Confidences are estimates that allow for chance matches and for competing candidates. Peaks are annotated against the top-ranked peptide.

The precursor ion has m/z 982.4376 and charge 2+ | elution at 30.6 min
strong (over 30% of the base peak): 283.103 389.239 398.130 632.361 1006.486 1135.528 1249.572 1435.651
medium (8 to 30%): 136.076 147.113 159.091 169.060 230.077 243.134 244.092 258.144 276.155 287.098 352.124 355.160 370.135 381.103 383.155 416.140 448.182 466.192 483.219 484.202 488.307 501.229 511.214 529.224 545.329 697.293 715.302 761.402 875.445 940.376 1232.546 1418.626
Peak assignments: 147.113 y1, 276.155 y2, 389.239 y3, 488.307 y4, 545.329 y5, 632.361 y6, 761.402 y7, 875.445 y8, 1006.486 y9, 1135.528 y10, 1249.572 y11, 1435.651 y12, 416.140 b4, 529.224 b5, 715.302 b6, 258.144 y2-H2O, 1232.546 y11-NH3, 1418.626 y12-NH3, 169.060 b2-H2O, 283.103 b3-H2O, 398.130 b4-H2O, 511.214 b5-H2O, 697.293 b6-H2O, 940.376 b8-H2O, 501.229 a5, 230.077 internal ND, 243.134 internal IE, 244.092 internal NE, 287.098 internal GND, 159.091 Imm-W
Interpretation: EGNDLWNEMNESGVIEK
Estimated confidence: 99%
Elemental formula: C82H126N22O32S
Precursor error: -1.2 ppm
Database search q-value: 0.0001
Species: Acetivibrio thermocellus
Observed mass: 1962.861 Da
Stretches of unproven order: E1-D4

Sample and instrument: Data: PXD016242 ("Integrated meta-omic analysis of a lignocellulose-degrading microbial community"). Sample conditions: organism: SEM1b microbial consortium (Ruminiclostridium thermocellum, Coprothermobacter proteolyticus, Methanothermobacter thermautotrophicus and others); material: cells from culture; medium: spruce cellulose medium; time: 18 h. Enzyme: trypsin. Fragmentation by HCD; spectra measured on Q Exactive.